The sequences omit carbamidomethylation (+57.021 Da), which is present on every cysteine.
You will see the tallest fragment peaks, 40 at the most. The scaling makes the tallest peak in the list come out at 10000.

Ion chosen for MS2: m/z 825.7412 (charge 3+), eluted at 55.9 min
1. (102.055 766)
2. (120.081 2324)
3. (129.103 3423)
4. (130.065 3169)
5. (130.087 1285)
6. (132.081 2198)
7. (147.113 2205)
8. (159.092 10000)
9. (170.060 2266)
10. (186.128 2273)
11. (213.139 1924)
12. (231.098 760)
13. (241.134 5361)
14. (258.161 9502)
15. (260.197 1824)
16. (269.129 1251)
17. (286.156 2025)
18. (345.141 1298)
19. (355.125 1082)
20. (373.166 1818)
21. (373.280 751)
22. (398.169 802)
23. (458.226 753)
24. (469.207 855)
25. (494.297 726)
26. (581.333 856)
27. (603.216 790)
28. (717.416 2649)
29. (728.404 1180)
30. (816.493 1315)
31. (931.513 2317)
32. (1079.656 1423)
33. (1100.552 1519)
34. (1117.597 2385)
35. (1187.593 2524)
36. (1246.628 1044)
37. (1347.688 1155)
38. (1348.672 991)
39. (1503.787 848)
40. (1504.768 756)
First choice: WVEENADKGVTEWDVSEQLLK - very strong
Calculated mass: 2474.1965 Da | Error: +2.1 ppm | Matched intensity: 58% | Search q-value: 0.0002 | Measured neutral mass: 2474.202 Da | Order not fixed by the main ion series: W1-V2, E3-K8, G9-V10, S16-Q18
Annotated peaks:
m/z 159.092: imm W
m/z 258.161: a2
m/z 129.103: y1-H2O
m/z 717.416: y6
m/z 1117.597: y9
m/z 931.513: y8
m/z 147.113: y1
m/z 286.156: b2
m/z 260.197: y2
m/z 1100.552: y9-NH3
m/z 816.493: y7
m/z 345.141: int SEQ
m/z 130.087: y1-NH3
m/z 1347.688: y11
m/z 1246.628: y10
m/z 1503.787: y13
m/z 102.055: imm E
m/z 231.098: int TE
m/z 458.226: int SEQL
m/z 373.280: y3
Likely co-fragmented peptide: GSDGFSSDAVFSYAIK [z=2] - y4 494.297, y5 581.333, y6 728.404, y11 1187.593

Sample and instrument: Protein digestion was performed with trypsin. The instrument used was Q Exactive.